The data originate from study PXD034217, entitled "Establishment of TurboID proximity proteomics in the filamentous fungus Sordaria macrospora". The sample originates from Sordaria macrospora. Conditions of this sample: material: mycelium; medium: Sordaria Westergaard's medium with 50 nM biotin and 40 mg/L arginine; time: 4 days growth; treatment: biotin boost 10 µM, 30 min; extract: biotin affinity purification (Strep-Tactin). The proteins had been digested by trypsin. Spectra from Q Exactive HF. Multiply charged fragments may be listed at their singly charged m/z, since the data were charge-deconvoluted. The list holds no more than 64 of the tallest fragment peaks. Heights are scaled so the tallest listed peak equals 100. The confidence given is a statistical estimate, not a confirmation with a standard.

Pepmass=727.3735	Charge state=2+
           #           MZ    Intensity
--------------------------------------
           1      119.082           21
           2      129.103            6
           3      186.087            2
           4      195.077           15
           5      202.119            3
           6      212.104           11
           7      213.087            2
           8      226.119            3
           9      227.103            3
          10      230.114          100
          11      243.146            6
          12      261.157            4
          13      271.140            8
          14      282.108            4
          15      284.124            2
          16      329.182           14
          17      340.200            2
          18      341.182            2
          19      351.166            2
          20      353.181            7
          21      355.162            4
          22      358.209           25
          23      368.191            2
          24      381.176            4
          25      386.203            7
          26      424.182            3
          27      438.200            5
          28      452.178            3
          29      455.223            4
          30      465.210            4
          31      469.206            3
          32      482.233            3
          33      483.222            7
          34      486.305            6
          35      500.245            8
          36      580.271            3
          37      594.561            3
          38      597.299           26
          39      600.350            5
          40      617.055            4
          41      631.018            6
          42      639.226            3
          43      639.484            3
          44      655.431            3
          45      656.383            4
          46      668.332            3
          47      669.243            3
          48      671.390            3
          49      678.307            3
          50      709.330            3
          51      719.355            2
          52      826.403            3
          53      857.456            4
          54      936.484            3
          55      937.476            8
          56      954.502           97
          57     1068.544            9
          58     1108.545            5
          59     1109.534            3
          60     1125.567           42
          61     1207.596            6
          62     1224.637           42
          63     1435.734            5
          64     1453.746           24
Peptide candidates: {"TQVGNPEGANKPNK": 0.99}
Elemental formula: C60H100N20O22 | Calculated monoisotopic mass: 1452.7321 Da | Precursor error: +0.2 ppm | Matched intensity: 80% | Backbone bonds with an ion: 10 of 13 | Source protein: Fructose-bisphosphate aldolase (SMACR_08213, A0A8S8ZDL3) | Species: Sordaria macrospora
Annotation: 129.103: y1-H2O; 186.087: internal AN; 202.119: a2; 212.104: b2-H2O; 213.087: b2-NH3; 227.103: internal PE; 230.114: b2; 243.146: y2-H2O; 261.157: y2; 271.140: internal VGN; 284.124: internal PEG; 329.182: b3; 340.200: y3-H2O; 341.182: y3-NH3; 355.162: internal PEGA; 358.209: y3; 368.191: b4-H2O; 386.203: b4; 469.206: internal PEGAN; 482.233: b5-H2O; 483.222: b5-NH3; 486.305: y4; 500.245: b5; 580.271: b6-NH3; 597.299: b6; 600.350: y5; 668.332: y13-NH3++; 671.390: y6; 857.456: y8; 936.484: y9-H2O; 937.476: y9-NH3; 954.502: y9; 1068.544: y10; 1108.545: y11-NH3; 1125.567: y11; 1224.637: y12; 1453.746: prec